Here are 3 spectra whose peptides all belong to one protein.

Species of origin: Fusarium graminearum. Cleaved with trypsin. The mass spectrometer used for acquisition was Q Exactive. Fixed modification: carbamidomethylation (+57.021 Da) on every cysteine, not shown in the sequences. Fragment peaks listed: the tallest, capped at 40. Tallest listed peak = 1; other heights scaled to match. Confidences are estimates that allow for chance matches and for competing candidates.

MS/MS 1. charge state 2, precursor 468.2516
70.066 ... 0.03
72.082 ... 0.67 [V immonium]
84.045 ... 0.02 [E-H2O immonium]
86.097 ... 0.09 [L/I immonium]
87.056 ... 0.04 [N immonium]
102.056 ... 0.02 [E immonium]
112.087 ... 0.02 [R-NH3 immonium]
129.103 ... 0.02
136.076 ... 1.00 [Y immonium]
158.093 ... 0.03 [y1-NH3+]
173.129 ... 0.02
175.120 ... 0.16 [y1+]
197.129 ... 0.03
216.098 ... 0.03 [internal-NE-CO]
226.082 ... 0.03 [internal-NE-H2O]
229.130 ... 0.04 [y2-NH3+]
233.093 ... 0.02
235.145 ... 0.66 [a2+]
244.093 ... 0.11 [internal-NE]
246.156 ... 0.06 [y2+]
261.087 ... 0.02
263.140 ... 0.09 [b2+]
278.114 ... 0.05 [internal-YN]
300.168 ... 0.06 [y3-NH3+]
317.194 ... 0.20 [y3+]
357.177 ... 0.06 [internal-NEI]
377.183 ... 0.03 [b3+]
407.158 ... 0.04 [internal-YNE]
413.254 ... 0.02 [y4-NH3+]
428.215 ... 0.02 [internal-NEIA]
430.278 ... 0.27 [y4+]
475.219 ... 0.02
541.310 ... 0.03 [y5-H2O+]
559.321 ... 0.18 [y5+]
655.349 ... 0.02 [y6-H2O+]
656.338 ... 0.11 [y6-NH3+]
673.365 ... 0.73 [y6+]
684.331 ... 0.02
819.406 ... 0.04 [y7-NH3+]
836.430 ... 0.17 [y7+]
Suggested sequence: VYNEIAAR
Match confidence: 99%

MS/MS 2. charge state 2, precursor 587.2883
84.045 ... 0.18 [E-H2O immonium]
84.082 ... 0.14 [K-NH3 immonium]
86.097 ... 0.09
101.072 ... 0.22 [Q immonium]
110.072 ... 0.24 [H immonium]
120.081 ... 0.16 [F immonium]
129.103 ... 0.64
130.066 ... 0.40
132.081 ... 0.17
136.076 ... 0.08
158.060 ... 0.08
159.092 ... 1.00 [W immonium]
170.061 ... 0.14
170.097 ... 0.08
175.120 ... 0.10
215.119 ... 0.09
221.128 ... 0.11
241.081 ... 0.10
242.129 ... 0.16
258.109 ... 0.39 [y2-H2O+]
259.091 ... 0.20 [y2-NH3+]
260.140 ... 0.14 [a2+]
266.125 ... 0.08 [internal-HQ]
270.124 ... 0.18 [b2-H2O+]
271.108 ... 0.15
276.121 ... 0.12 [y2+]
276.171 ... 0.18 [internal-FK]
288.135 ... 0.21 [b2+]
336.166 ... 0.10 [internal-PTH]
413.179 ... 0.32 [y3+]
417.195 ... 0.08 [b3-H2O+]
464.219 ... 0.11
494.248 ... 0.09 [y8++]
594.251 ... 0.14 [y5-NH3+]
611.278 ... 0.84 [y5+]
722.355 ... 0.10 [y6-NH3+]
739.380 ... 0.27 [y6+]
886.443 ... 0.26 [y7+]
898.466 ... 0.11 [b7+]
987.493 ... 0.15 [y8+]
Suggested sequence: WTFKPTHQE
Match confidence: 99%

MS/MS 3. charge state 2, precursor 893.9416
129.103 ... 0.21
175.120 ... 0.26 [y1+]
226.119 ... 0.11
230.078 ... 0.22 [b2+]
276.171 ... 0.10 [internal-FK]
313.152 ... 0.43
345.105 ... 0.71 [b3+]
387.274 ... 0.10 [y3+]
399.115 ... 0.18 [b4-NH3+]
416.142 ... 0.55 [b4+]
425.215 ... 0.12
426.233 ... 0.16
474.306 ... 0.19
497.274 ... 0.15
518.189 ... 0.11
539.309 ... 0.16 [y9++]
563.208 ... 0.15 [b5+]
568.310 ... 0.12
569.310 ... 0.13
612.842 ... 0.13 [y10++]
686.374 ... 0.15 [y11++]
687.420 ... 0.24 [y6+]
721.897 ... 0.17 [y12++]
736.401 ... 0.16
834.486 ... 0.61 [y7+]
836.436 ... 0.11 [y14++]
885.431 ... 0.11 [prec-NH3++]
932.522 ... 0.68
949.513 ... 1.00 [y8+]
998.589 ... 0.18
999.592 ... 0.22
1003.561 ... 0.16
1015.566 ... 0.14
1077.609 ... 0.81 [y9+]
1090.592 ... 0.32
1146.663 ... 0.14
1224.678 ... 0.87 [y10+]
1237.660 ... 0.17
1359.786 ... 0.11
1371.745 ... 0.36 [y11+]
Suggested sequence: DNDAFFKDFSNVVLR
Match confidence: 99%
Probably mixed in: SKGTVVCIGLPAGAQFSAPVFDTVVR (3+), giving y4+ 474.306, y6+ 736.401, y8+ 932.522, y9+ 1003.561, b10+ 1015.566, y10+ 1090.592, y11+ 1237.660

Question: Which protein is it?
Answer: Cytochrome c peroxidase, mitochondrial (CCP1, Q4ING3, Gibberella zeae).

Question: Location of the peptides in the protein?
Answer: VYNEIAAR (87-94), DNDAFFKDFSNVVLR (319-333), WTFKPTHQE (350-358).

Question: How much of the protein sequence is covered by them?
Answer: The peptides cover 32 of the 358 residues, i.e. 9%.